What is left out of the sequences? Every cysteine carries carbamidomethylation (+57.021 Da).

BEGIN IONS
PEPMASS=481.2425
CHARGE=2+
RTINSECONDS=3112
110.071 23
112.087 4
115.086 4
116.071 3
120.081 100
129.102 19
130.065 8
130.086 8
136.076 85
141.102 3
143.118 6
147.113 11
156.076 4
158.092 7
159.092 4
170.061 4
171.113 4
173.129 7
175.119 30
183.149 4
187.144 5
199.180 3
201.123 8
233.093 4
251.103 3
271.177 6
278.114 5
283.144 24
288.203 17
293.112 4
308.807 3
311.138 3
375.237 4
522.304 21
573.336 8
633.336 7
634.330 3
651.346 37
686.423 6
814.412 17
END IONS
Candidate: FYEFSIR (confident, 99%)
Modifications: none; Formula: C47H64N10O12; Precursor mass error: -0.1 ppm; Matched intensity: 72%; Cleavages seen: 6 of 6; Precursor neutral mass: 960.470 Da
What each peak is:
y1 175.119
y2 288.203
y3 375.237
y4 522.304
y5 651.346
y6 814.412
b2 311.138
y1-NH3 158.092
y2-NH3 271.177
y5-H2O 633.336
a2 283.144
int. SI-CO 173.129
int. SI 201.123
int. YE 293.112
Imm-R-NH3 112.087
Imm-F 120.081
Imm-Y 136.076

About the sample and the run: The specimen is from Oryctolagus cuniculus. The sample: material: brain-derived extracellular vesicles. Protein cleavage by trypsin. Analysis was carried out on Orbitrap Exploris 240.